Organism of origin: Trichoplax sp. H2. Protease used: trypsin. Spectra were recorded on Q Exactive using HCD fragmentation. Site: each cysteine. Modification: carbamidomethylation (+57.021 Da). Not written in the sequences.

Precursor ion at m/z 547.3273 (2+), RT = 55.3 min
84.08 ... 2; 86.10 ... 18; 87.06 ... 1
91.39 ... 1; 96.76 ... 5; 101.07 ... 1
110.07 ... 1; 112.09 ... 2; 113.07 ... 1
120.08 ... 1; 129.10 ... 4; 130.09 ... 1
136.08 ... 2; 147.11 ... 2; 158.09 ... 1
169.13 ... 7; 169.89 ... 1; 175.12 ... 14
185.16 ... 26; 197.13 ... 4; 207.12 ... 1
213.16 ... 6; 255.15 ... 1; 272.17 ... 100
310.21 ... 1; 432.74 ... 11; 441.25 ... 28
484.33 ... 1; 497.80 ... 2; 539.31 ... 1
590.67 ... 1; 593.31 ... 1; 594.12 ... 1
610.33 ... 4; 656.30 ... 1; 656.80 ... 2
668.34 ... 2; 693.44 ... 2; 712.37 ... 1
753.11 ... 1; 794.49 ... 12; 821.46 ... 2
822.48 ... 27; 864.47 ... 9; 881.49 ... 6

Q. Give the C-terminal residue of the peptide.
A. R (arginine).

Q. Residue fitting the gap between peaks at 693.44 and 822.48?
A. Gap of 129.04 observed, consistent with residue mass 129.04 for glutamate (E).

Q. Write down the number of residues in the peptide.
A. It contains 9 residues.

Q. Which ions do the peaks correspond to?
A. 175.12 (y1) | 272.17 (y2) | 881.49 (y7) | 441.25 (y7(2+)) | 497.80 (y8(2+)) | 213.16 (b2) | 310.21 (b3) | 693.44 (b6) | 822.48 (b7) | 158.09 (y1-17) | 255.15 (y2-17) | 539.31 (y4-18) | 668.34 (y5-17) | 864.47 (y7-17) | 432.74 (y7-17(2+)) | 185.16 (a2) | 794.49 (a7) | 169.13 (PV-28 internal) | 197.13 (PV internal) | 610.33 (PVQRE internal) | 86.10 (Imm-L/I) | 101.07 (Imm-Q) | 112.09 (Imm-R-17)

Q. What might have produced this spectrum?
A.
1. VLPVQREPR: 99%

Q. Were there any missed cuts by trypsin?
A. Yes, 1: after R6.

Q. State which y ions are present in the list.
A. y1, y2, y7 and y8.

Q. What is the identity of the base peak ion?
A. The peak at m/z 272.17 is assigned to y2, which represents the last 2 residues (PR), charge 1+.